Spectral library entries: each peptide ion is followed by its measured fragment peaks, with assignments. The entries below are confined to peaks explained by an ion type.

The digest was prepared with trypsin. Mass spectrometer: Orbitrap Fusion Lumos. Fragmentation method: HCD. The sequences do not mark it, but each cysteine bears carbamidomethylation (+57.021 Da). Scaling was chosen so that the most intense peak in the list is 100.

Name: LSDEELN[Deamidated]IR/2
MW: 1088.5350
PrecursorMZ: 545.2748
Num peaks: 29
84.045 4 Imm-E-H2O
86.097 100 Imm-L/I
102.056 4 Imm-E
173.129 31 a2
175.072 2 int(SD-CO)
175.120 12 y1
183.114 3 b2-H2O
201.124 25 b2
203.067 4 int(SD)
215.140 6 int(EL-CO)
217.083 4 int(DE-CO)
243.135 3 int(EL)
245.078 5 int(DE)
288.204 43 y2
298.141 6 b3-H2O
316.152 5 b3
332.110 3 int(SDE)
374.121 3 int(DEE)
403.232 9 y3
445.195 2 b4
461.154 2 int(SDEE)
516.316 11 y4
574.239 2 b5
645.359 16 y5
756.390 2 y6-H2O
774.402 12 y6
889.429 31 y7
958.451 3 y8-H2O
976.462 27 y8
Confidence: confident, 99%

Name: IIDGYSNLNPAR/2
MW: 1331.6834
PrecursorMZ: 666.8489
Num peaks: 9
136.076 100 Imm-Y
175.120 33 y1
199.181 89 a2
227.176 19 b2
343.210 19 y3
457.254 12 y4
771.413 35 y7
991.498 21 y9
1106.526 56 y10
Confidence: confident, 99%